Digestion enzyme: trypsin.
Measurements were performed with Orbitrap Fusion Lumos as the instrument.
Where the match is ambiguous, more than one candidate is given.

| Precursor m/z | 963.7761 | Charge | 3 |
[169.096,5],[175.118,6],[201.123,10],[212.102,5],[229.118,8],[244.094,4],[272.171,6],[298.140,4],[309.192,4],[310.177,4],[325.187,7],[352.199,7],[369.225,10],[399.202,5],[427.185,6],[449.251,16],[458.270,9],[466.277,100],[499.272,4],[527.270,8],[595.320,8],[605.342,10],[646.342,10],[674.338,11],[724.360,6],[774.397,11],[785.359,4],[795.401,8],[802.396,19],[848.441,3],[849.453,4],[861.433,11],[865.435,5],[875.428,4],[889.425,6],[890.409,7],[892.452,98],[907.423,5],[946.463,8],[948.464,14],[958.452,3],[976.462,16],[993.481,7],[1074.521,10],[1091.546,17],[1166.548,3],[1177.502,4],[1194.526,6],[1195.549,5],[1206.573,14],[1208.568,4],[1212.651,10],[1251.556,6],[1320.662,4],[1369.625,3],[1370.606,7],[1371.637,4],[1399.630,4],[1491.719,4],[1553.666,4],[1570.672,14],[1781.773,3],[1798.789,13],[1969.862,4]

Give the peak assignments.
AP internal (169.096) | y_1 (175.118) | DL-CO internal (201.123) | DL internal (229.118) | DQ internal (244.094) | y_2 (272.171) | PAE internal (298.140) | y_3-NH3 (352.199) | y_3 (369.225) | PAEE internal (427.185) | y_4-NH3 (449.251) | y_4 (466.277) | a_4 (499.272) | b_4 (527.270) | y_5 (595.320) | a_5 (646.342) | b_5 (674.338) | y_6 (724.360) | a_6 (774.397) | b_6-NH3 (785.359) | y_7 (795.401) | b_6 (802.396) | a_7 (861.433) | y_8-NH3 (875.428) | b_7 (889.425) | y_8 (892.452) | y_9-NH3 (946.463) | a_8 (948.464) | b_8-H2O (958.452) | b_8 (976.462) | y_10-NH3 (1074.521) | y_10 (1091.546) | b_9-NH3 (1177.502) | b_9 (1194.526) | y_11 (1206.573) | b_10 (1251.556) | y_14 (1491.719) | b_13 (1570.672) | b_15-NH3 (1781.773) | b_15 (1798.789)

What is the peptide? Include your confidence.
RNQQFQSSW[+31.9898]GFGDLDQAPAEEPPPR
Estimated confidence: 90%

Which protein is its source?
Uncharacterized protein (g.33585, A0A1B6ERD3, Cuerna arida), residues 80 to 104.